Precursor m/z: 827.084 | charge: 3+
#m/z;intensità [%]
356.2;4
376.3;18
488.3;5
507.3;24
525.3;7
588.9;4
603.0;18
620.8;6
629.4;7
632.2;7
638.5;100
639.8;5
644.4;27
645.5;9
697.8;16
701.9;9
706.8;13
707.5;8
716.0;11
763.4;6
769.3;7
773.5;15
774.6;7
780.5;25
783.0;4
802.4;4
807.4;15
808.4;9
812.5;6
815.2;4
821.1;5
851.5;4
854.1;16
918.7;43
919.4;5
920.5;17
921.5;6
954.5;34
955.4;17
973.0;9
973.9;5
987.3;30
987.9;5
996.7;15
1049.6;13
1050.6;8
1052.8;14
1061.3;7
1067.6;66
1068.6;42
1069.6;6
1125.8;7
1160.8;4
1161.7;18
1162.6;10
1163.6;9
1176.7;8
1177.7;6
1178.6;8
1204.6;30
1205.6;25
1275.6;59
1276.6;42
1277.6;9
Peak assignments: 376.3 -> y1+ +K[TMT6plex]; 507.3 -> y2+ +M; 644.4 -> y3+ +H; 773.5 -> y4+ +E; 920.5 -> y5+ +F; 1049.6 -> y6+ +E; 525.3 -> y6++; 1178.6 -> y7+ +E; 1275.6 -> y8+ +P; 638.5 -> y8++; 763.4 -> y10++ +LH; 996.7 -> y14++; 1061.3 -> y15++ +E; 488.3 -> b2+ +[TMT6plex]-EE; 807.4 -> b5+ +FTA; 954.5 -> b6+ +F; 1067.6 -> b7+ +L; 1204.6 -> b8+ +H; 603.0 -> b8++; 716.0 -> b10++ +PE; 780.5 -> b11++ +E; 854.1 -> b12++ +F; 918.7 -> b13++ +E; 987.3 -> b14++ +H; 629.4 -> y8-H2O++; 697.8 -> y9-H2O++; 706.8 -> y9++ or b10-H2O++; 821.1 -> precursor-H2O+++; 645.5 -> y3+ M+1; 774.6 -> y4+ M+1; 808.4 -> b5+ M+1; 921.5 -> y5+ M+1; 955.4 -> b6+ M+1; 1050.6 -> y6+ M+1; 1068.6 -> b7+ M+1; 1205.6 -> b8+ M+1; 1276.6 -> y8+ M+1
Ranking: {"[TMT6plex]-EEFTAFLHPEEFEHMK[TMT6plex]": 0.99}
Source protein: Reticulocalbin-1 (RCN1, Q15293); Residues: 189-204; Observed mass: 2478.230 Da

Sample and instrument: Source species: Homo sapiens. Recorded for this sample: fraction: 2. Digest: trypsin. Acquired on Orbitrap Fusion Lumos with CID. Fragment masses are of low resolution, good to about 0.5 m/z.